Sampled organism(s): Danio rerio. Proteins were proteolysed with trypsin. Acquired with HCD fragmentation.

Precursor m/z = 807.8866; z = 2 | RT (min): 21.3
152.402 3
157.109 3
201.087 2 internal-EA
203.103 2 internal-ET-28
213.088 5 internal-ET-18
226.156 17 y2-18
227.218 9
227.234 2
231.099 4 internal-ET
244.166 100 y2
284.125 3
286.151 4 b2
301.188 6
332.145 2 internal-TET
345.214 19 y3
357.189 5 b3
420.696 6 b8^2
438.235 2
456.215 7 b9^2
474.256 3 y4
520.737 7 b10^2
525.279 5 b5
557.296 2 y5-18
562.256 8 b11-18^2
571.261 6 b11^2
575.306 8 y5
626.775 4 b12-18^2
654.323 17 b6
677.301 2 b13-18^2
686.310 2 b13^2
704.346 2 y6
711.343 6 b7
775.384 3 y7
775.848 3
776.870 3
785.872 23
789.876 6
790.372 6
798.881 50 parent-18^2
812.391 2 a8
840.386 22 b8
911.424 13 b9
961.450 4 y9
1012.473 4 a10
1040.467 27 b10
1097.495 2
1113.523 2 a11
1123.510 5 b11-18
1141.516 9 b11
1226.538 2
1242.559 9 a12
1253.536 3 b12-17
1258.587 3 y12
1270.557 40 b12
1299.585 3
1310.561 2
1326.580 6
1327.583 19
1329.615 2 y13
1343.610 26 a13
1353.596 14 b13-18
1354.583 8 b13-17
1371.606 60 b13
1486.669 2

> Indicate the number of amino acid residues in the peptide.
Its length is 15 residues.

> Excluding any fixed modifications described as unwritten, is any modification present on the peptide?
No reportable modification.

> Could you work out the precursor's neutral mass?
From (m/z − 1.00728) × 2 we get 1613.759 Da.

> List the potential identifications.
REAPAEGEAETETPK
Probability correct: 99%

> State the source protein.
Nucleolar protein 58 (nop58, Q6P6X6), residues 468 to 482.